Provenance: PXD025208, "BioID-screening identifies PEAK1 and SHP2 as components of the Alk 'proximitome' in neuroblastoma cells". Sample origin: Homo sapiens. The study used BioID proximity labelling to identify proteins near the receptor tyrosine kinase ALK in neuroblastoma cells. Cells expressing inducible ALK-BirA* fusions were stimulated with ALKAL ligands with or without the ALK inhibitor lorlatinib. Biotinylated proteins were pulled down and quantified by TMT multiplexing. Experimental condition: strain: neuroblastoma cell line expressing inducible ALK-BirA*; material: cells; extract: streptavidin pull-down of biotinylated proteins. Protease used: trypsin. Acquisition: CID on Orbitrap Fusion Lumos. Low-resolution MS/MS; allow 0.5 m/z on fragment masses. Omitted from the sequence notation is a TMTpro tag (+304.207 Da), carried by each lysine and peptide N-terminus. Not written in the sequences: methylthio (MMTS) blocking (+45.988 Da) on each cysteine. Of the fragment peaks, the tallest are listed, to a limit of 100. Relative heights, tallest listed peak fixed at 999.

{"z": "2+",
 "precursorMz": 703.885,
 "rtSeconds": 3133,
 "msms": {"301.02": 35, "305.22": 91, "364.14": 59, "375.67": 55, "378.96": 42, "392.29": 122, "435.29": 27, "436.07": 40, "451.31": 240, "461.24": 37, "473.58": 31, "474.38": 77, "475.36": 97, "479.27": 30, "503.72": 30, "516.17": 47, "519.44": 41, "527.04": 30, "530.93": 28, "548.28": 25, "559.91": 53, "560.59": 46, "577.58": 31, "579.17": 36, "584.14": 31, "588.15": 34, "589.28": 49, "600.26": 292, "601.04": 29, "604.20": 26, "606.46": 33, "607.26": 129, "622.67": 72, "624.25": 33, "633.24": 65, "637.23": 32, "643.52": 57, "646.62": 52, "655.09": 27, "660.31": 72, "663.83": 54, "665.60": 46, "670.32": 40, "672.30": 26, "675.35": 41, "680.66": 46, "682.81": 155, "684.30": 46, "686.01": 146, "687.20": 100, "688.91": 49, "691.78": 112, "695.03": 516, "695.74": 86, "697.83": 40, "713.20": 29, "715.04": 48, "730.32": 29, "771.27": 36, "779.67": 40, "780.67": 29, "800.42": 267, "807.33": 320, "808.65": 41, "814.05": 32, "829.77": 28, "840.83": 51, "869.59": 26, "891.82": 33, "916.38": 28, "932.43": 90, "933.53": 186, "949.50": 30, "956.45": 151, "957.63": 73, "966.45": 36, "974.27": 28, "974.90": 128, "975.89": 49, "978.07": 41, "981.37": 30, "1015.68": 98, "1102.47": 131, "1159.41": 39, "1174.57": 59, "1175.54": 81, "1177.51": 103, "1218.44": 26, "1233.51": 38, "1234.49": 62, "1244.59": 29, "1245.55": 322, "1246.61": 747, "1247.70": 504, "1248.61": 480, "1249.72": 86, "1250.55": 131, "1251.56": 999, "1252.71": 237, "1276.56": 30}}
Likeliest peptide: SSQSICK
Certainty: 0.98
Elemental formula: C46[13C]14H105N11[15N]4O18S2 | Theoretical neutral mass: 1405.7555 Da | Explained intensity: 24% | Bonds covered: 5 of 6 | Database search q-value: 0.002 | Taxon: Homo sapiens | Neutral mass: 1405.755 Da | Order taken from the database: S4-I5
Fragment annotation:
  600.26 y2 +CK
  800.42 y4 +SI
  1015.68 y6 +SQ
  392.29 b1 +S
  479.27 b2 +S
  607.26 b3 +Q
  807.33 b5 +SI
  956.45 b6 +C
  461.24 b2-H2O
  589.28 b3-H2O
  364.14 a1
  451.31 y1 or a2
  695.03 precursor-H2O^2
  957.63 b6 M+1